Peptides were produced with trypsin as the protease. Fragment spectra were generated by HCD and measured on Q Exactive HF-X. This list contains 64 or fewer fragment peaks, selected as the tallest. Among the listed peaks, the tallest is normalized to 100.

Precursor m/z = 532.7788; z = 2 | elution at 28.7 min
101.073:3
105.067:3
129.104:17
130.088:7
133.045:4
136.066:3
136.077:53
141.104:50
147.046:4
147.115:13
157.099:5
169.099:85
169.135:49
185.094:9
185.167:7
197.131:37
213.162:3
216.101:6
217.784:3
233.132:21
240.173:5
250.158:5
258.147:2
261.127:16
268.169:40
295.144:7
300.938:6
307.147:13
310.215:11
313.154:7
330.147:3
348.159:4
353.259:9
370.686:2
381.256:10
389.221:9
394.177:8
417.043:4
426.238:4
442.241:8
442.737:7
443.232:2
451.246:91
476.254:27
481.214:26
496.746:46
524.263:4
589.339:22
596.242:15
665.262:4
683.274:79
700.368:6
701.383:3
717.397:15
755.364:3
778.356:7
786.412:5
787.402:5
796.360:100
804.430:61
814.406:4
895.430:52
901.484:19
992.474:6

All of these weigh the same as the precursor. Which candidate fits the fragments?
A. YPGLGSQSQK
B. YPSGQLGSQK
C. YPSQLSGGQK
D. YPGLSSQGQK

C, i.e. YPSQLSGGQK.

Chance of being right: 99%
Annotation: 101.073 imm(Q) | 129.104 y1-H2O | 130.088 y1-NH3 | 136.077 imm(Y) | 147.115 y1 | 233.132 a2 | 258.147 y2-NH3 | 261.127 b2 | 295.144 int(PSQ-H2O) | 313.154 int(PSQ) | 330.147 b3-H2O | 348.159 b3 | 389.221 y4 | 426.238 int(PSQL) | 442.241 y9-H2O++ | 442.737 y9-NH3++ | 451.246 y9++ | 476.254 y5 | 524.263 precursor-NH3++ | 589.339 y6 | 700.368 y7-NH3 | 717.397 y7 | 786.412 y8-H2O | 787.402 y8-NH3 | 804.430 y8 | 901.484 y9